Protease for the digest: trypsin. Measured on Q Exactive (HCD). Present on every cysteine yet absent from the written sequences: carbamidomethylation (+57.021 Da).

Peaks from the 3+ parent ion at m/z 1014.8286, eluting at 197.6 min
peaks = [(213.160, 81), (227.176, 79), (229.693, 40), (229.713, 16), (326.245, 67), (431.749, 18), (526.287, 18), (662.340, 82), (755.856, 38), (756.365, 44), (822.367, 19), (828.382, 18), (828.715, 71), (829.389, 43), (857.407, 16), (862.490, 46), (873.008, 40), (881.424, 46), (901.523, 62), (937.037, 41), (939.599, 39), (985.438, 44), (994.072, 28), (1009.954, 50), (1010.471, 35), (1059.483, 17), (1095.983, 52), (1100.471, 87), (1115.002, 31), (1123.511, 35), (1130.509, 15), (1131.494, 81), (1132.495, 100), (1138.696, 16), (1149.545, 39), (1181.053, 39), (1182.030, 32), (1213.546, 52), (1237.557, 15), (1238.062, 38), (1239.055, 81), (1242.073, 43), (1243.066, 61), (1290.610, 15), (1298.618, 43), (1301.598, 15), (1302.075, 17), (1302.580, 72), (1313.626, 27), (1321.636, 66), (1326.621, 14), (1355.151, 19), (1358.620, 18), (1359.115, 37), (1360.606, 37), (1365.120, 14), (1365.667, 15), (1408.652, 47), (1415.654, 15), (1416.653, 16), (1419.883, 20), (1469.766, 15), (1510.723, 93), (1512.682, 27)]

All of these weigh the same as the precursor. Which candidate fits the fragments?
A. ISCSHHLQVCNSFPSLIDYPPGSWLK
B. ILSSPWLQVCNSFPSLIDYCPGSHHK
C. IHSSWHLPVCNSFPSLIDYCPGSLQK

Choice B, ILSSPWLQVCNSFPSLIDYCPGSHHK. In terms of matched b and y ions, the counts are 0 for A, 16 for B and 0 for C.

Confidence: 99%
What each peak is: b2 (227.176), internal PSLID (526.287), y6 (662.340), y13^2 (755.856), y7 (822.367), y14^2 (829.389), y8 (985.438), y17^2 (1009.954), y18^2 (1059.483), y9 (1100.471), y19-NH3^2 (1115.002), y19^2 (1123.511), y10 (1213.546), y22^2 (1321.636), y11 (1326.621), y23^2 (1365.120), y24^2 (1408.652), y13 (1510.723)